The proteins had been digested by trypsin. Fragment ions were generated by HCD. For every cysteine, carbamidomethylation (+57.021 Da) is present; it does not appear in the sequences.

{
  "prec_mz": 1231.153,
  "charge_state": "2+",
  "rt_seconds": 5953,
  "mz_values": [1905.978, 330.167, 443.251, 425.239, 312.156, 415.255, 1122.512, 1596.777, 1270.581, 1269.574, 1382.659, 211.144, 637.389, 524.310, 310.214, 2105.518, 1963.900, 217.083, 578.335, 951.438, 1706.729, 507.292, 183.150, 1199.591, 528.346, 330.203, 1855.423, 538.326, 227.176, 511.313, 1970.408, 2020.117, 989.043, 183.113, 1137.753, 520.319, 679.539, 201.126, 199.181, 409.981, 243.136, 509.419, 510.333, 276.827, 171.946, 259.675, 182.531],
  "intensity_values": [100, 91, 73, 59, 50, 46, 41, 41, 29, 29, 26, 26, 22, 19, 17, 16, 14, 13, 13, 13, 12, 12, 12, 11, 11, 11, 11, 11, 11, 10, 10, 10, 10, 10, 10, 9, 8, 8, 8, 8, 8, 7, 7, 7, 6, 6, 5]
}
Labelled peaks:
507.292 → y5
578.335 → y6
951.438 → y9
1122.512 → y11
1269.574 → y12
1382.659 → y13
1596.777 → y15
1905.978 → y18
201.126 → b2
330.167 → b3
443.251 → b4
183.113 → b2-H2O
312.156 → b3-H2O
425.239 → b4-H2O
538.326 → b5-H2O
415.255 → a4
183.150 → internal-IP-CO
199.181 → internal-II-CO
211.144 → internal-IP
217.083 → internal-SE
227.176 → internal-II
243.136 → internal-EI
310.214 → internal-PLV
524.310 → internal-PLVDV
637.389 → internal-PLVDVL
1270.581 → y12 13C
Rank 1: LSEIIPLVDVLFGNEDEAAAFAK (confidence 0.99)
PTMs: none
Elemental formula: C113H177N25O36
Calculated monoisotopic mass: 2460.2788 Da
Intensity explained: 80%
Bonds covered: 11 of 22
Neutral mass: 2460.291 Da
Order not shown by the fragments: L1-S2, P6-V8, D9-V10, G13-N14, E15-E17, A19-K23